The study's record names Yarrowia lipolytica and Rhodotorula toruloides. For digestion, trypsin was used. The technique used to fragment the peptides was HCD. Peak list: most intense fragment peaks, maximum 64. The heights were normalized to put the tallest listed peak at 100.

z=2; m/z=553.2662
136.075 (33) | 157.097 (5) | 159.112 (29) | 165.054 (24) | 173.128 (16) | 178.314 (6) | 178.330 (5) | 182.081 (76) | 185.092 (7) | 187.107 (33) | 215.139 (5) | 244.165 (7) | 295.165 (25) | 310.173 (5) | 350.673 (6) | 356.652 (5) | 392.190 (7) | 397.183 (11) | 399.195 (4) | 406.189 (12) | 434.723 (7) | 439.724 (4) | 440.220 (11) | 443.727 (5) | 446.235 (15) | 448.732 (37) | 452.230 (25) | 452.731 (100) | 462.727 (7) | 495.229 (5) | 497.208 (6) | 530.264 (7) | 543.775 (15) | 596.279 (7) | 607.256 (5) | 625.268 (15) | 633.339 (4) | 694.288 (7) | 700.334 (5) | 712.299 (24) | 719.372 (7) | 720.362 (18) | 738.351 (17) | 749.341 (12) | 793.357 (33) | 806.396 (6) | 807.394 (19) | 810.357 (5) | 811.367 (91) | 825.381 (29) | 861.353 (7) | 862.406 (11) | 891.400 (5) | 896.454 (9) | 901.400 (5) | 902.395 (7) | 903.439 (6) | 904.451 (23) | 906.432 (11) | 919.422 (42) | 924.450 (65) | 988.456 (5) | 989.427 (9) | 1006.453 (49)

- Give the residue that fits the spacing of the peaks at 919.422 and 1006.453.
  Gap: 87.031 | Match: serine (S) | Residue mass: 87.032

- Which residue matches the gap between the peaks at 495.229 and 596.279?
  Taking the difference yields 101.050, in agreement with threonine (T), residue mass 101.048.

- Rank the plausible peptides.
  VSGGGHTSQLY
Conf.: secure, 99%

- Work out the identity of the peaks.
  immonium Y at 136.075 | a2+ at 159.112 | y1+ at 182.081 | b2+ at 187.107 | y2+ at 295.165 | b9-H2O++ at 397.183 | b9++ at 406.189 | b10++ at 462.727 | b6+ at 495.229 | b7+ at 596.279 | b9-H2O+ at 793.357 | b9+ at 811.367 | y8+ at 862.406 | a10+ at 896.454 | y9-NH3+ at 902.395 | b10-H2O+ at 906.432 | y9+ at 919.422 | b10+ at 924.450 | y10-NH3+ at 989.427 | y10+ at 1006.453